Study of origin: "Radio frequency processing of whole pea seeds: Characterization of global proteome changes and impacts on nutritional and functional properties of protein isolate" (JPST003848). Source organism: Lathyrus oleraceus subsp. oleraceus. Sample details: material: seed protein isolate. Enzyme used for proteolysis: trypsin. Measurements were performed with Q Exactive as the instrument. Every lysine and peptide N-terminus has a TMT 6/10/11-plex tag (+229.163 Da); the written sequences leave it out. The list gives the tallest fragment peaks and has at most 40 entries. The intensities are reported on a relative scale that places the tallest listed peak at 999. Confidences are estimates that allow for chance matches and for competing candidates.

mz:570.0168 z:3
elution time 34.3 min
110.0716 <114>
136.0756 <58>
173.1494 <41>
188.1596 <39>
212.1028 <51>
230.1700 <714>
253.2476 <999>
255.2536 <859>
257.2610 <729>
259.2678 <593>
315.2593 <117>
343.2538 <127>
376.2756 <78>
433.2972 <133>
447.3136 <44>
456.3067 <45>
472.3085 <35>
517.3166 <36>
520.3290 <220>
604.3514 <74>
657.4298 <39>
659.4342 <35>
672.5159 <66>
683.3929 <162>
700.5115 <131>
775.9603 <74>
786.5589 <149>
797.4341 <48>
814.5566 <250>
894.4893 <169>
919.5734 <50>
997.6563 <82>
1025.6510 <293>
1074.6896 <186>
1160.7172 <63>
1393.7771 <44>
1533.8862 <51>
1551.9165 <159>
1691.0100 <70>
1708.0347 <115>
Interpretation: IKNPNYSGK
Estimated probability: 0.99
Close rivals: nothing close
Calculated mass: 1707.0288 Da | Mass error: -0.1 ppm | Bond coverage: 8 of 8 | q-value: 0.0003 | Species: Pisum sativum | Residues whose order the peaks leave open: none
Annotated peaks: [(376.2756, "y1 +K"), (433.2972, "y2 +G"), (520.3290, "y3 +S"), (683.3929, "y4 +Y"), (797.4341, "y5 +N"), (894.4893, "y6 +P"), (343.2538, "b1 +I"), (700.5115, "b2 +K"), (814.5566, "b3 +N"), (456.3067, "b4^2 +P"), (1025.6510, "b5 +N"), (315.2593, "a1"), (672.5159, "a2"), (786.5589, "a3"), (997.6563, "a5"), (1708.0347, "parent"), (136.0756, "immonium Y"), (230.1700, "cleaved tag")]